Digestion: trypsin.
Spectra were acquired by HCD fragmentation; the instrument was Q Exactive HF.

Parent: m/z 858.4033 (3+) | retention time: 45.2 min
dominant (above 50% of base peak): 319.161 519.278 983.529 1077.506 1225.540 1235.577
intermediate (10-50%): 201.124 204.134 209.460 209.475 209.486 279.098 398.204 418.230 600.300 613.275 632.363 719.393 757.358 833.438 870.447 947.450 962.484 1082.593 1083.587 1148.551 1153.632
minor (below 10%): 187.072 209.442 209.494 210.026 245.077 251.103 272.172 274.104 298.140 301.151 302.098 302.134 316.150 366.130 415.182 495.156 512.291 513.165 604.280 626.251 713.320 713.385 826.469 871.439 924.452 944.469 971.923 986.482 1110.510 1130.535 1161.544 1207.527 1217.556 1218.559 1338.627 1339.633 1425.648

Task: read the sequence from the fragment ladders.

Charge 3+ and m/z 858.4033 put the neutral mass of the precursor at 2572.188 Da.

y ions: C-terminus first, starting mass water plus a proton (19.018):
y2 204.134: +185.116 = possibly G + K (order not shown)
y3 319.161: +115.027 = perhaps D
y4 418.230: +99.069 = V
y5 519.278: +101.048 = T
y6 632.363: +113.085 = L/I
y7 719.393: +87.030 = S
y8 833.438: +114.045 = N
y9 962.484: +129.046 = E
y10 1077.506: +115.022 = D
y11 1148.551: +71.045 = A
y12 1235.577: +87.026 = S
Last y -> MH+ (whole peptide): 1337.62 = a gap, not read here

Reading from the N-terminal end, the b series starts at a proton (1.007):
b2 279.098: +278.091 = possibly D + Y, or F + M, or M + M(+15.99) (order not shown)
b3 366.130: +87.032 = S
b4 513.165: +147.035 = M(+15.99)
b5 626.251: +113.086 = L/I
b ion 924.452: +298.201 = a gap, not read here
b ion 1110.510: +186.058 = possibly A + D, or E + G (order not shown)
b ion 1225.540: +115.030 = D
b ion 1338.627: +113.087 = L/I
b ion 1425.648: +87.021 = S

That gives <gap 278.091>SM[Oxidation]L<gap 298.201><gap 186.058>DLSADENSLTV<gap 115.027><gap 185.116>; these steps do not settle the rest. Any L could be I.

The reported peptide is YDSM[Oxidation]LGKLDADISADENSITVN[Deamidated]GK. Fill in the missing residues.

YD accounts for the 278.091 gap (calc. 278.090).
GKL accounts for the 298.201 gap (calc. 298.200).
DA accounts for the 186.058 gap (calc. 186.064).
N[Deamidated] accounts for the 115.027 gap (calc. 115.027).
GK accounts for the 185.116 gap (calc. 185.116).
The whole peptide comes to 2572.185 Da, against 2572.188 measured.

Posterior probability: 0.99
Assigned peaks: int(DA) 187.07; int(IS) 201.12; y2 204.13; int(DE) 245.08; a2 251.10; int(SAD) 274.10; b2 279.10; int(DIS-18) 298.14; y3-18 301.15; int(DAD) 302.10; y3-17 302.13; int(DIS) 316.15; y3 319.16; b3 366.13; int(LDAD) 415.18; y4 418.23; b4-18 495.16; b4 513.17; y5 519.28; b11^2 613.28; b5 626.25; y6 632.36; y7 719.39; y8 833.44; b8 924.45; y9-18 944.47; y9 962.48; y10 1077.51; b10 1110.51; y11-18 1130.54; y11 1148.55; b11-64 1161.54; b11-18 1207.53; y12-18 1217.56; y12-17 1218.56; b11 1225.54; y12 1235.58; b12 1338.63; b12 iso1 1339.63; b13 1425.65